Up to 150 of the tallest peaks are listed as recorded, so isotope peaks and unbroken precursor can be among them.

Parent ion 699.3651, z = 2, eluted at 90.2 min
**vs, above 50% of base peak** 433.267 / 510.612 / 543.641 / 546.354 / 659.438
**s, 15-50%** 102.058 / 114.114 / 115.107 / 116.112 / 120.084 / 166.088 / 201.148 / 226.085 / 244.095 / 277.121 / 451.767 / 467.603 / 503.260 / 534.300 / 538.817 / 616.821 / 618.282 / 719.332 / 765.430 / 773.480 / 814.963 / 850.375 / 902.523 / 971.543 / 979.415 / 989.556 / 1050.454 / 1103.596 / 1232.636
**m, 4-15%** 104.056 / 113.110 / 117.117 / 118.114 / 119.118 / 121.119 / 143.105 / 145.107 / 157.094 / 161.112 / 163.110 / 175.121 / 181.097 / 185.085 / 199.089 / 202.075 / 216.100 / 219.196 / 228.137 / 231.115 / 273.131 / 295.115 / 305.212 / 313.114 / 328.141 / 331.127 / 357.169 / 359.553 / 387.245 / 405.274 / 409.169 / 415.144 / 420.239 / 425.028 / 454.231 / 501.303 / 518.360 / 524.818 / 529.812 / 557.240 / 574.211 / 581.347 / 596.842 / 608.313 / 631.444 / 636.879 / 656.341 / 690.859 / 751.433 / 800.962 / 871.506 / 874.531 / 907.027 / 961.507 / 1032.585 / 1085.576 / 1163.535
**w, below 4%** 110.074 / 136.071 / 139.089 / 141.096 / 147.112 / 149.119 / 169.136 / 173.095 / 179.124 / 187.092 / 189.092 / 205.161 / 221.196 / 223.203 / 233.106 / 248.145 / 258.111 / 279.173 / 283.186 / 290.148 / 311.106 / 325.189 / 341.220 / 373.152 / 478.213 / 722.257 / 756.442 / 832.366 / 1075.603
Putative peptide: (itraq8)-QLLNESNEF
Confidence: confident
Modified residues: an iTRAQ 8-plex tag on the N-terminus
Calculated monoisotopic mass: 1396.7141 Da
Precursor error: +1.1 ppm
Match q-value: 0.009
Measured neutral mass: 1396.716 Da
Order not shown by the fragments: none
Peak annotations:
* 113.110 = reporter ion
* 114.114 = reporter ion
* 115.107 = reporter ion
* 116.112 = reporter ion
* 117.117 = reporter ion
* 118.114 = reporter ion
* 119.118 = reporter ion
* 121.119 = reporter ion
* 166.088 = y1
* 277.121 = y2-H2O
* 305.212 = intact tag
* 341.220 = internal LLN
* 405.274 = a1
* 409.169 = y3
* 433.267 = b1
* 518.360 = a2
* 546.354 = b2
* 631.444 = a3
* 659.438 = b3
* 722.257 = y6-NH3
* 773.480 = b4
* 874.531 = a5
* 902.523 = b5
* 971.543 = b6-H2O
* 989.556 = b6
* 1075.603 = a7
* 1103.596 = b7
* 1232.636 = b8

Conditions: Organisms in this study: Lupinus albus and Lupinus mutabilis. Sample details: material: embryonic axes; time: 96 h in vitro culture; medium: Heller medium. The digest was prepared with trypsin. The mass spectrometer used for acquisition was Q Exactive.